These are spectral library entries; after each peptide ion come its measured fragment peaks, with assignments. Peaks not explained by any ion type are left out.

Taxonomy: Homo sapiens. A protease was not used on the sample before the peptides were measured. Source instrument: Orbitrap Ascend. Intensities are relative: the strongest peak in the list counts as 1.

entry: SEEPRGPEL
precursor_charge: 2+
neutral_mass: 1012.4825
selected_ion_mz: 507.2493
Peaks
132.102 ... 0.06 [y1]
189.087 ... 0.45 [a2]
217.082 ... 0.34 [b2]
334.690 ... 0.04 [y6++]
346.126 ... 0.05 [b3]
441.701 ... 0.03 [b8++]
537.277 ... 0.08 [PRGPE internal]
554.292 ... 0.02 [y5-NH3]
571.320 ... 0.03 [y5]
599.273 ... 0.03 [b5]
650.361 ... 0.04 [y6-H2O]
656.298 ... 0.04 [b6]
668.373 ... 1.00 [y6]
779.404 ... 0.07 [y7-H2O]
797.416 ... 0.63 [y7]
854.402 ... 0.03 [a8]
882.399 ... 0.20 [b8]
Confidence: 0.99

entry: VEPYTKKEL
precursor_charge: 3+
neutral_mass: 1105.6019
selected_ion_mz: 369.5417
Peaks
132.102 ... 0.07 [y1]
136.076 ... 0.33 [imm. Y]
201.124 ... 0.83 [a2]
212.139 ... 0.03 [TK-H2O internal]
229.119 ... 0.16 [b2]
230.150 ... 0.20 [TK internal]
233.129 ... 0.52 [PY-CO internal]
237.123 ... 0.05 [YT-CO internal]
240.135 ... 0.05 [KE-H2O internal]
243.134 ... 0.16 [y2-H2O]
257.198 ... 0.09 [KK internal]
258.146 ... 0.02 [KE internal]
261.123 ... 0.12 [PY internal]
265.118 ... 0.04 [YT internal]
340.233 ... 0.02 [TKK-H2O internal]
358.245 ... 0.05 [TKK internal]
362.171 ... 0.05 [PYT internal]
386.241 ... 0.04 [KKE internal]
389.240 ... 0.29 [y3]
487.287 ... 0.11 [TKKE internal]
490.263 ... 0.03 [PYTK internal]
517.334 ... 0.17 [y4]
521.309 ... 0.11 [YTKK internal]
600.373 ... 0.07 [y5-H2O]
618.384 ... 0.42 [y5]
747.405 ... 0.23 [PYTKKE internal]
763.438 ... 0.09 [y6-H2O]
781.445 ... 0.63 [y6]
860.487 ... 0.20 [y7-H2O]
878.498 ... 1.00 [y7]
989.531 ... 0.68 [y8-H2O]
Confidence: 0.99

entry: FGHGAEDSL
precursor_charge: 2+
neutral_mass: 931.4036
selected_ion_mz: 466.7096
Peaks
110.071 ... 0.35 [imm. H]
120.081 ... 1.00 [imm. F]
132.102 ... 0.62 [y1]
201.124 ... 0.19 [y2-H2O]
219.134 ... 0.43 [y2]
252.109 ... 0.14 [GHG internal]
334.163 ... 0.11 [y3]
342.156 ... 0.32 [b3]
357.647 ... 0.12 [b7++]
371.182 ... 0.09 [a4]
399.178 ... 0.16 [b4]
401.162 ... 0.09 [b8++]
442.218 ... 0.09 [a5]
457.703 ... 0.14 [p-H2O++]
470.215 ... 0.26 [b5]
599.259 ... 0.41 [b6]
696.277 ... 0.16 [b7-H2O]
714.286 ... 0.90 [b7]
773.324 ... 0.13 [a8]
783.307 ... 0.76 [b8-H2O]
801.314 ... 0.99 [b8]
Confidence: 0.99

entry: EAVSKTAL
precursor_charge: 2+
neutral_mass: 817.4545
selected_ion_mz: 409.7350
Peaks
132.102 ... 0.15 [y1]
143.118 ... 0.05 [AV-CO internal]
159.113 ... 0.01 [VS-CO internal]
171.113 ... 0.02 [AV internal]
173.092 ... 0.27 [a2]
183.077 ... 0.12 [b2-H2O]
187.108 ... 0.02 [VS internal]
201.087 ... 0.06 [b2]
203.139 ... 0.04 [y2]
216.134 ... 0.33 [SK internal]
230.150 ... 0.02 [KT internal]
258.145 ... 0.01 [b5++]
282.146 ... 0.05 [b3-H2O]
283.177 ... 0.01 [KTA-H2O internal]
297.192 ... 0.01 [VSK-H2O internal]
299.172 ... 0.06 [SKT-H2O internal]
300.155 ... 0.01 [b3]
301.187 ... 0.04 [KTA internal]
304.187 ... 0.05 [y3]
315.202 ... 0.04 [VSK internal]
317.182 ... 0.08 [SKT internal]
369.177 ... 0.04 [b4-H2O]
388.219 ... 0.14 [SKTA internal]
414.271 ... 0.02 [y4-H2O]
416.252 ... 0.06 [VSKT internal]
432.282 ... 0.18 [y4]
497.272 ... 0.03 [b5-H2O]
501.303 ... 0.11 [y5-H2O]
519.314 ... 1.00 [y5]
598.321 ... 0.13 [b6-H2O]
600.372 ... 0.03 [y6-H2O]
618.383 ... 0.38 [y6]
669.358 ... 0.15 [b7-H2O]
689.422 ... 0.04 [y7]
Confidence: 0.99

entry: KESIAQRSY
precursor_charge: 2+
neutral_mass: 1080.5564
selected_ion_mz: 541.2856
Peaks
136.076 ... 0.13 [imm. Y]
182.081 ... 0.16 [y1]
230.150 ... 0.01 [a2]
240.135 ... 0.05 [b2-H2O]
241.118 ... 0.01 [b2-NH3]
258.145 ... 0.02 [b2]
327.167 ... 0.01 [b3-H2O]
345.177 ... 0.07 [b3]
532.275 ... 0.03 [p-H2O++]
553.271 ... 0.02 [y4]
624.309 ... 0.08 [y5]
737.394 ... 0.02 [y6]
824.427 ... 0.28 [y7]
935.454 ... 0.03 [y8-H2O]
953.468 ... 0.21 [y8]
1081.563 ... 1.00 [p]
Confidence: 0.99

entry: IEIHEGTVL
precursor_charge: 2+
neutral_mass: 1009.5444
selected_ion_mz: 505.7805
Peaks
110.071 ... 0.06 [imm. H]
132.102 ... 0.33 [y1]
173.129 ... 0.03 [TV-CO internal]
201.124 ... 0.02 [TV internal]
215.139 ... 0.14 [a2]
223.155 ... 0.02 [IH-CO internal]
231.170 ... 0.11 [y2]
243.134 ... 0.14 [b2]
251.151 ... 0.04 [IH internal]
267.109 ... 0.04 [HE internal]
324.132 ... 0.02 [HEG internal]
362.182 ... 0.02 [EIH-H2O internal]
380.192 ... 0.08 [EIH internal]
437.212 ... 0.02 [IHEG internal]
465.283 ... 0.02 [a4]
493.277 ... 0.12 [b4]
509.235 ... 0.03 [EIHE internal]
518.281 ... 0.02 [y5]
594.321 ... 0.02 [a5]
622.320 ... 0.16 [b5]
637.331 ... 0.05 [y6-H2O]
651.347 ... 0.02 [a6]
655.342 ... 0.06 [y6]
679.344 ... 0.14 [b6]
752.392 ... 0.08 [a7]
762.379 ... 0.83 [b7-H2O]
768.426 ... 0.20 [y7]
780.390 ... 1.00 [b7]
851.464 ... 0.39 [a8]
861.446 ... 0.59 [b8-H2O]
879.458 ... 0.46 [b8]
897.471 ... 0.17 [y8]
Confidence: 0.99